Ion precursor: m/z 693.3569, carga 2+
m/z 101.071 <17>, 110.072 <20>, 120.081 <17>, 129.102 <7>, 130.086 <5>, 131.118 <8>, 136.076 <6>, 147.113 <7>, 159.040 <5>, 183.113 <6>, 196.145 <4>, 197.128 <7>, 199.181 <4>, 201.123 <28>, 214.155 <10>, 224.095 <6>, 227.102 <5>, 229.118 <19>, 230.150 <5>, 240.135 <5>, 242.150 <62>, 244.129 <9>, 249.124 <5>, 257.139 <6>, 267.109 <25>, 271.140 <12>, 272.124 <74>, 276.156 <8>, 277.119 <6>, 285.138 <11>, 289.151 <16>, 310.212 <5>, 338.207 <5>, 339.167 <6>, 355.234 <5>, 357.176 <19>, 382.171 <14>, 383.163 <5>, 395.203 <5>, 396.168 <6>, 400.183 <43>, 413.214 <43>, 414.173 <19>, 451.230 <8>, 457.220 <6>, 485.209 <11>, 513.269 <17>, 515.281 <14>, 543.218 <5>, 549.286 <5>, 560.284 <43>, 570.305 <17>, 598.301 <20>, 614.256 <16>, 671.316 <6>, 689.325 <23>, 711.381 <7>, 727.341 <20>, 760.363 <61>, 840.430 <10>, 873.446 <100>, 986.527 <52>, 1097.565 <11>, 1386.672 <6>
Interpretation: [+43.0058]-DLQILAEFHEK
How sure: 0.80
Measured neutral mass: 1384.699 Da
What each peak is:
- y1, 147.113
- y2, 276.156
- y3, 413.214
- y4, 560.284
- y5, 689.325
- y6, 760.363
- y7, 873.446
- y8, 986.527
- b1, 159.040
- b2, 272.124
- b3, 400.183
- b4, 513.269
- y1-H2O, 129.102
- y1-NH3, 130.086
- y3-H2O, 395.203
- y5-H2O, 671.316
- y9-NH3, 1097.565
- y9-NH3^2, 549.286
- b3-H2O, 382.171
- a2, 244.129
- LQ-CO internal, 214.155
- LQ internal, 242.150
- EF-CO internal, 249.124
- HE internal, 267.109
- EF internal, 277.119
- LQI internal, 355.234
- EFHE internal, 543.218
- imm Q, 101.071
- imm H, 110.072
- imm F, 120.081

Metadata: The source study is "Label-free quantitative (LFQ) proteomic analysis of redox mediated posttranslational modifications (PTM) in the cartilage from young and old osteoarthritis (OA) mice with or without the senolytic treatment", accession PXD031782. Sample source (organism): Mus musculus. The study asks whether intra-articular senolytic treatment (UBX0101, a p53/MDM2 interaction inhibitor) changes oxidative post-translational modifications (advanced glycation and lipoxidation end products) and protein abundance in knee joint cartilage of young and aged mice with surgically induced osteoarthritis. Young (10 week) and aged (19 month) male mice received anterior cruciate ligament transection and then vehicle or UBX0101 injections, and cartilage proteins were analysed by label-free proteomics. Cartilage digested with hyaluronidase and collagenase, sequential 1 M NaCl then guanidine HCl extraction, SDS-PAGE and trypsin digestion; label-free LC-MS/MS on Q Exactive HF with open search for oxidative PTMs. Recorded for this sample: strain: C57BL/6; material: knee joint cartilage; health: osteoarthritis (anterior cruciate ligament transection). Protease for the digest: trypsin. Note that the instrument was Q Exactive HF.